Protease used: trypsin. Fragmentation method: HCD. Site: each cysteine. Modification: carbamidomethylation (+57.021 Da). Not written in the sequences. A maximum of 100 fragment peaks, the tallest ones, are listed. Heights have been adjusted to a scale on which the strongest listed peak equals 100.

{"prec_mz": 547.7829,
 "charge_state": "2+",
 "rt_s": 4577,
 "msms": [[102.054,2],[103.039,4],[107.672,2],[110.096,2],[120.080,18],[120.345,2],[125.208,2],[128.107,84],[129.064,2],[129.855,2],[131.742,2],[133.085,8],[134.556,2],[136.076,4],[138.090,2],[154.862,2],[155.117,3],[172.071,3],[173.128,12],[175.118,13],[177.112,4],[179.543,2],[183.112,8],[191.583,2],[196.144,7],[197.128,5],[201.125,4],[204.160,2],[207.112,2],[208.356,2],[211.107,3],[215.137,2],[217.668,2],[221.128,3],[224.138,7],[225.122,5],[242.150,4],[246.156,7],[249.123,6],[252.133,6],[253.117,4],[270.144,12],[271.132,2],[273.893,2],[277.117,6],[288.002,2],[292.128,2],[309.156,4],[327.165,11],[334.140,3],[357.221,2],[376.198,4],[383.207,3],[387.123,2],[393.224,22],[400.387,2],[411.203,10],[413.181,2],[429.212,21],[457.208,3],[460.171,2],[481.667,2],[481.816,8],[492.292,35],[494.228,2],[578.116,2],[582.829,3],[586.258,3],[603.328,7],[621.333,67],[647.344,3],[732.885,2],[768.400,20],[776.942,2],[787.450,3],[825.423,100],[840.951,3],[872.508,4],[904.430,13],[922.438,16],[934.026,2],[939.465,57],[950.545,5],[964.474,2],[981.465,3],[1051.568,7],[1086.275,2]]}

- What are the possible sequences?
    [+42.0106]-LNGFEVFAR 0.99

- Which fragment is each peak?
  102.054: imm(E), 120.080: imm(F), 128.107: a1, 172.071: int. NG, 175.118: y1, 242.150: a2, 246.156: y2, 249.123: int. FE-CO, 252.133: b2-H2O, 253.117: b2-NH3, 270.144: b2, 277.117: int. FE, 309.156: b3-H2O, 327.165: b3, 334.140: int. GFE, 376.198: y3-NH3, 393.224: y3, 457.208: b4-NH3, 492.292: y4, 603.328: y5-H2O, 621.333: y5, 768.400: y6, 825.423: y7, 922.438: y8-NH3, 939.465: y8

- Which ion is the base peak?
  The signal at m/z 825.423 is annotated y7: the last 7 residues (GFEVFAR), charge 1+.

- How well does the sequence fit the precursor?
  Calc. m/z 547.7851, error -4.0 ppm.

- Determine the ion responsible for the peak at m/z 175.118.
  Identity of m/z 175.118: y1 - the last residue (R), charge 1+.

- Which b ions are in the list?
  b2 and b3.